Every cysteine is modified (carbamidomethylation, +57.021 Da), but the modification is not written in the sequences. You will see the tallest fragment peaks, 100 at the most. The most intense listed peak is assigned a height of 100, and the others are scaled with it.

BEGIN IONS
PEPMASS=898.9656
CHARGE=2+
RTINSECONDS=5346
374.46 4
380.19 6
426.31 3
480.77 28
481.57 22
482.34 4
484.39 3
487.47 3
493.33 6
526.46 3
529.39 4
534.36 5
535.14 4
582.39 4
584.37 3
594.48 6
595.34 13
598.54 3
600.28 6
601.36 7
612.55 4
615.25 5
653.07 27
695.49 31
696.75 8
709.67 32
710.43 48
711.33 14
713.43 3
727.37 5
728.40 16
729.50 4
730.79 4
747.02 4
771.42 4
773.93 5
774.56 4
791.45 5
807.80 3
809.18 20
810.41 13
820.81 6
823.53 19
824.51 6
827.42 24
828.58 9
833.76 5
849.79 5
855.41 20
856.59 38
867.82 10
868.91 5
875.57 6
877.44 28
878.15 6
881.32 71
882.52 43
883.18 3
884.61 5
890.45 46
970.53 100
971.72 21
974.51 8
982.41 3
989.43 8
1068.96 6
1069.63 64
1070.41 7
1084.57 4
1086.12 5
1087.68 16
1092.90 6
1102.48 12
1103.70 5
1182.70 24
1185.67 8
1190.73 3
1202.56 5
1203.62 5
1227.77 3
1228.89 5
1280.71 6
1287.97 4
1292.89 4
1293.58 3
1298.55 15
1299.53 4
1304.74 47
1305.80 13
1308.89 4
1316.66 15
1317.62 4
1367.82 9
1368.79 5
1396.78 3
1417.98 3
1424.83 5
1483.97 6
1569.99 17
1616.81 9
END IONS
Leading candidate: VQSDGQIVFIDDWIR[Label:13C(6)], very strong, 99%
Calculated mass: 1795.9200 Da | Precursor mass error: -1.9 ppm | Matched intensity: 39% | Backbone bonds with an ion: 9 of 14 | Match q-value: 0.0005 | Protein: ATP-dependent RNA helicase A (Dhx9, O70133) | Species: Mus musculus | Measured neutral mass: 1795.917 Da | Residues the ladder does not order: V1-Q2, S3-D4, G5-Q6, D12-I14
Explained peaks: 595.34 is y4, 615.25 is b6, 710.43 is y5, 711.33 is y5 iso1, 728.40 is b7, 729.50 is b7 iso1, 823.53 is y6, 824.51 is y6 iso1, 827.42 is b8, 828.58 is b8 iso1, 890.45 is p-H2O++, 970.53 is y7, 971.72 is y7 iso1, 974.51 is b9, 1069.63 is y8, 1087.68 is b10, 1182.70 is y9, 1185.67 is b11-NH3, 1367.82 is y11, 1368.79 is y11 iso1, 1569.99 is y13, 1616.81 is b14

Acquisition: Derived from Mus musculus. Sample conditions: strain: TtT/GF; material: cultured cells; silac mix: vehicle (light) and TGFβ (heavy); fraction: fraction 2. Cleavage enzyme: trypsin. The peptides were measured on LTQ Orbitrap. Expect fragment mass errors of up to 0.5 m/z.